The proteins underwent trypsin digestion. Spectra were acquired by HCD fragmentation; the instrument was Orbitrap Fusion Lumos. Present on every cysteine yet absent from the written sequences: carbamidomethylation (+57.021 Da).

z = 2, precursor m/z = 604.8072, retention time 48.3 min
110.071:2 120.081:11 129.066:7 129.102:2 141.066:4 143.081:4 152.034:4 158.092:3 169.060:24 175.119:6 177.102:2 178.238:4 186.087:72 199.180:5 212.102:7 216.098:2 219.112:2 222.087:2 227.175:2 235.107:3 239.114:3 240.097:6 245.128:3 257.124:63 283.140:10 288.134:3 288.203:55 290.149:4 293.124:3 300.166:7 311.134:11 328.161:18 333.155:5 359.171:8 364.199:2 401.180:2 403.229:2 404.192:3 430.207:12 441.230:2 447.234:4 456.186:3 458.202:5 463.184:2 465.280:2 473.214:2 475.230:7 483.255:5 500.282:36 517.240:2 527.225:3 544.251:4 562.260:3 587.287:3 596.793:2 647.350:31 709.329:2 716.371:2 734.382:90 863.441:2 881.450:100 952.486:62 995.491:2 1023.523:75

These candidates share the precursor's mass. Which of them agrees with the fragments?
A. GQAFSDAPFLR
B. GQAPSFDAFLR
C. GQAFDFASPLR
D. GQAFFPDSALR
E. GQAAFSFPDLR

E fits best.

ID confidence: 99%
Ions assigned: 175.12 -> y1 +R, 288.20 -> y2 +L, 403.23 -> y3 +D, 500.28 -> y4 +P, 647.35 -> y5 +F, 734.38 -> y6 +S, 881.45 -> y7 +F, 441.23 -> y7 2+, 952.49 -> y8 +A, 1023.52 -> y9 +A, 186.09 -> b2 +GQ, 257.12 -> b3 +A, 328.16 -> b4 +A, 475.23 -> b5 +F, 562.26 -> b6 +S, 709.33 -> b7 +F, 483.26 -> y4-NH3, 716.37 -> y6-H2O, 863.44 -> y7-H2O, 169.06 -> b2-NH3, 239.11 -> b3-H2O, 240.10 -> b3-NH3, 311.13 -> b4-NH3, 458.20 -> b5-NH3, 544.25 -> b6-H2O, 158.09 -> a2, 300.17 -> a4, 447.23 -> a5, 143.08 -> int. AA, 219.11 -> int. AF, 235.11 -> int. FS, 245.13 -> int. FP, 290.15 -> int. AAF, 120.08 -> immonium F